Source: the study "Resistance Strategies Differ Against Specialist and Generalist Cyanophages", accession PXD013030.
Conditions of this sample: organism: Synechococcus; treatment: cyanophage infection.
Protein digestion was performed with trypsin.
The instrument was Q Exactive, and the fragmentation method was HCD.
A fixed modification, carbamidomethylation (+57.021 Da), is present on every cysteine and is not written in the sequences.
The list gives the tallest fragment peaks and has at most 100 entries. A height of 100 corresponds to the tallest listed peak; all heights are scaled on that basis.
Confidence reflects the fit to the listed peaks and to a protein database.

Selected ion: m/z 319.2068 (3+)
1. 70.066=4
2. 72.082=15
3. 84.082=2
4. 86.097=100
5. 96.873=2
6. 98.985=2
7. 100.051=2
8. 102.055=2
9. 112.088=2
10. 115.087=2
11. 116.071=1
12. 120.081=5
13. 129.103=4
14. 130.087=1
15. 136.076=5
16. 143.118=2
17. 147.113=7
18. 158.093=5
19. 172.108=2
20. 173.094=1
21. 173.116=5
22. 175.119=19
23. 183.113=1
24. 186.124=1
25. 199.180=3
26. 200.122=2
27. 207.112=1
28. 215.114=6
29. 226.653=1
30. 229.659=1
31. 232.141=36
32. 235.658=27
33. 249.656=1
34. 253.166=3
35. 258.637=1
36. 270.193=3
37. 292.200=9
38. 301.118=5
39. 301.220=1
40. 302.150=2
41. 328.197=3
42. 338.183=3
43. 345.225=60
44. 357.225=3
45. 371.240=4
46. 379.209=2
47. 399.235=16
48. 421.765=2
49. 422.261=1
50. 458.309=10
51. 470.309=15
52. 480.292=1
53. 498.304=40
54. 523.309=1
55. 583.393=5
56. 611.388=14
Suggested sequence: LREVLLGR - 0.99
Modified residues: none
Precursor error: +1.2 ppm
Matched intensity: 78%
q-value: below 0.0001
Marked peaks: 72.08 (imm V), 86.10 (imm L/I), 102.06 (imm E), 112.09 (imm R-NH3), 158.09 (y1-NH3+), 173.12 (y3++), 175.12 (y1+), 200.12 (b3++), 215.11 (y2-NH3+), 229.66 (y4++), 232.14 (y2+), 249.66 (b4++), 253.17 (b2-NH3+), 270.19 (b2+), 328.20 (y3-NH3+), 345.23 (y3+), 371.24 (a3+), 399.24 (b3+), 421.77 (y7++), 458.31 (y4+), 470.31 (a4+), 480.29 (b4-H2O+), 498.30 (b4+), 583.39 (a5+), 611.39 (b5+)